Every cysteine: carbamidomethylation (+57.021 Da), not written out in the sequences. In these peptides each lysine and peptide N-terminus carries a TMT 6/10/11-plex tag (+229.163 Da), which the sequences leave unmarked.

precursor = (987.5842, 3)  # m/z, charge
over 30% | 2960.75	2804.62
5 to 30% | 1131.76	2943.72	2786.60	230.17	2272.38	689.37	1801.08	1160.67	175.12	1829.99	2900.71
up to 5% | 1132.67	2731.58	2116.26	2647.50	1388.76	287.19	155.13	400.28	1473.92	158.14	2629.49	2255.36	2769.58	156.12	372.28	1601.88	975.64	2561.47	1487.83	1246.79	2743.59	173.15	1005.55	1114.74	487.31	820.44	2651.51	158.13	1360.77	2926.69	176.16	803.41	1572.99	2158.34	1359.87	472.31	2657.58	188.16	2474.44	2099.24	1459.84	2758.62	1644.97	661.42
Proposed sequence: GLSSDNKPMVNLDKLKER
Certainty: very strong
Modifications: only the fixed ones; Formula: C118[13C]16H230N30[15N]4O37S; Precursor mass error: +0.3 ppm; Share of listed intensity explained: 63%; Protein match: SAP domain-containing ribonucleoprotein (SARNP, P82979); Protein positions: 136-153; Species: Homo sapiens; Order not shown by the fragments: S4-D5, P8-M9, K14-L15
Interpreted peaks: 175.12 (y1); 230.17 (intact tag); 287.19 (b1); 372.28 (a2); 400.28 (b2); 487.31 (b3); 661.42 (y3); 689.37 (b5); 803.41 (b6); 1114.74 (y5-NH3); 1131.76 (y5); 1132.67 (a7); 1160.67 (b7); 1246.79 (y6); 1359.87 (y7); 1360.77 (a9); 1388.76 (b9); 1459.84 (a10); 1473.92 (y8); 1487.83 (b10); 1572.99 (y9); 1601.88 (b11); 1801.08 (y11); 1829.99 (b13); 2158.34 (y12); 2255.36 (y13-NH3); 2272.38 (y13); 2474.44 (y15); 2561.47 (y16); 2657.58 (b16); 2769.58 (b17-NH3); 2960.75 (p)

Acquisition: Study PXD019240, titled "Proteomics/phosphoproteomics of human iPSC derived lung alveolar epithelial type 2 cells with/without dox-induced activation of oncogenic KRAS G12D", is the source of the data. The material is from Homo sapiens. The sample: strain: iPSC line with NKX2-1 GFP and SFTPC tdTomato reporters; material: iPSC-derived alveolar epithelial type 2 cells; genotype: doxycycline-inducible KRAS G12D in AAVS1; extract: whole proteome; tmt mix: doxycycline vs vehicle. The sample was digested using trypsin. Tandem mass spectra were obtained on Q Exactive HF-X. Fragments with a clear isotope pattern were recalculated as singly charged ions.